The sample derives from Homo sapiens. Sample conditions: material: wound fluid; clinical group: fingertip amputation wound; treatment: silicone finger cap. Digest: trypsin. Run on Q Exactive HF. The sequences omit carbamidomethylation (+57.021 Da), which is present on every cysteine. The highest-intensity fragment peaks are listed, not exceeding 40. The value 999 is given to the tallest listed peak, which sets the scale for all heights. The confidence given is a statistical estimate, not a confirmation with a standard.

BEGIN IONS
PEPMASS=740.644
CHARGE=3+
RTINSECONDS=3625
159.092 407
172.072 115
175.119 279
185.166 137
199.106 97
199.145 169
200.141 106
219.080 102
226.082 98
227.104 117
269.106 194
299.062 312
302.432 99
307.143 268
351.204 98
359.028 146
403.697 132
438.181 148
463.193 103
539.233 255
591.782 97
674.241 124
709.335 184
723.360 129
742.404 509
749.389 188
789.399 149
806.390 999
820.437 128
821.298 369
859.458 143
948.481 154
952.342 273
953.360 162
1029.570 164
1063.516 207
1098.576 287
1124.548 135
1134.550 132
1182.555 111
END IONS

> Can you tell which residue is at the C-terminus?
It is lysine (K).

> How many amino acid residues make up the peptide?
The peptide is 19 residues long.

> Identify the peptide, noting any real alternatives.
* MHSM(ox)NGFMYGNQPGLTMCK | 0.95

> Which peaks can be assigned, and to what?
| m/z | ion |
|---|---|
| 307.143 | y(2) |
| 438.181 | y(3) |
| 539.233 | y(4) |
| 709.335 | y(6) |
| 806.390 | y(7) |
| 403.697 | y(7)++ |
| 269.106 | b(2) |
| 674.241 | b(6) |
| 821.298 | b(7) |
| 952.342 | b(8) |
| 463.193 | internal YGNQ |

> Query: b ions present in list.
b2, b6, b7 and b8.